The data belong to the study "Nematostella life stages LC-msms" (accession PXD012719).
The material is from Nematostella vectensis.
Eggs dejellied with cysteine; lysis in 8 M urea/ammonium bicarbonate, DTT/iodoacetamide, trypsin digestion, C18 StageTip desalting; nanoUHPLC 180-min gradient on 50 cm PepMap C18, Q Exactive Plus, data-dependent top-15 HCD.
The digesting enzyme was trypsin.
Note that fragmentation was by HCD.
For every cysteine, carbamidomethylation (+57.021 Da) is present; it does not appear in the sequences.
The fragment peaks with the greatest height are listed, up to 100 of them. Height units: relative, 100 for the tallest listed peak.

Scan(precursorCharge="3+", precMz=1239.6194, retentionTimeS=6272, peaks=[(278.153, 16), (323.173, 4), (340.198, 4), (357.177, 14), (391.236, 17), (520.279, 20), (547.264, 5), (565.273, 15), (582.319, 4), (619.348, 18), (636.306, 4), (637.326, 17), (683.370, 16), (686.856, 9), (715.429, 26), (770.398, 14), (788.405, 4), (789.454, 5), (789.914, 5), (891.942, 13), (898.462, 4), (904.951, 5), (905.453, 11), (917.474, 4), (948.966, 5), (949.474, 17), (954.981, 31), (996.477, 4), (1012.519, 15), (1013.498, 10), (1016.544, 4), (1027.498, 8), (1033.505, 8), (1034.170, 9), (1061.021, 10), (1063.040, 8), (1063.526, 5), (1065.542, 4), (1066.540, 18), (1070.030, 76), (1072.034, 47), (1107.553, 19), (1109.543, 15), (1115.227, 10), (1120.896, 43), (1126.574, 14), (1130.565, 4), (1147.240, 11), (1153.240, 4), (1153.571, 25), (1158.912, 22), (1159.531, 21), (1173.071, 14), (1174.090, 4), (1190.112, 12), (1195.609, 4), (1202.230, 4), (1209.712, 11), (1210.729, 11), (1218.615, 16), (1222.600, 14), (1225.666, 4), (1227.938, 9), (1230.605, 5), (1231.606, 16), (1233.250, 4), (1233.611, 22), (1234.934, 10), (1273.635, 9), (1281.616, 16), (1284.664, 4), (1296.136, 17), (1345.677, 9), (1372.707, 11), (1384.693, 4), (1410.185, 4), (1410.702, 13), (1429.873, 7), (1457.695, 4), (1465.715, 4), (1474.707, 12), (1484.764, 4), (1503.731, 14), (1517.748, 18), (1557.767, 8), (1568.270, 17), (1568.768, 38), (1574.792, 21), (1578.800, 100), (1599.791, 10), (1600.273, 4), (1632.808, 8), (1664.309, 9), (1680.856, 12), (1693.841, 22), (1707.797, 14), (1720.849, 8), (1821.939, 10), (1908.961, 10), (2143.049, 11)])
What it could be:
- IENPKTSQEVFVMAPHSKDPSIQGFCGIVEIMK | 99%
Chemical formula: C164H262N42O50S3 | Theoretical neutral mass: 3715.8412 Da | Mass error: -1.3 ppm | Share of listed intensity explained: 72% | Stretches of unproven order: I1-E2, P4-K5, P15-H16, P20-I22, G24-F25, G27-I28, M32-K33
Marked peaks: 278.153 -> y2, 391.236 -> y3, 520.279 -> y4, 619.348 -> y5, 789.454 -> y7, 949.474 -> y8, 1153.571 -> y10, 1281.616 -> y11, 1578.800 -> y14, 789.914 -> y14^2, 1693.841 -> y15, 1821.939 -> y16, 1908.961 -> y17, 954.981 -> y17^2, 2143.049 -> y19, 1072.034 -> y19^2, 1107.553 -> y20^2, 1173.071 -> y21^2, 1222.600 -> y22^2, 1296.136 -> y23^2, 1345.677 -> y24^2, 1410.185 -> y25^2, 1517.748 -> y27^2, 1568.270 -> y28^2, 1680.856 -> y30^2, 1120.896 -> y30^3, 1158.912 -> y31^3, 357.177 -> b3, 582.319 -> b5, 683.370 -> b6, 770.398 -> b7, 898.462 -> b8, 1027.498 -> b9, 1126.574 -> b10, 1273.635 -> b11, 637.326 -> b11^2, 1372.707 -> b12, 686.856 -> b12^2, 1503.731 -> b13, 1574.792 -> b14, 904.951 -> b16^2, 1012.519 -> b18^2, 1070.030 -> b19^2, 1218.615 -> b22^2, 1384.693 -> b25^2, 1063.040 -> y19-H2O^2, 1063.526 -> y19-NH3^2, 1465.715 -> y26-NH3^2, 1109.543 -> b10-NH3, 1557.767 -> b14-NH3, 1061.021 -> b19-H2O^2, 1233.611 -> precursor-H2O^3, 340.198 -> int NPK, 565.273 -> int PHSKD, 1568.768 -> y28^2 iso1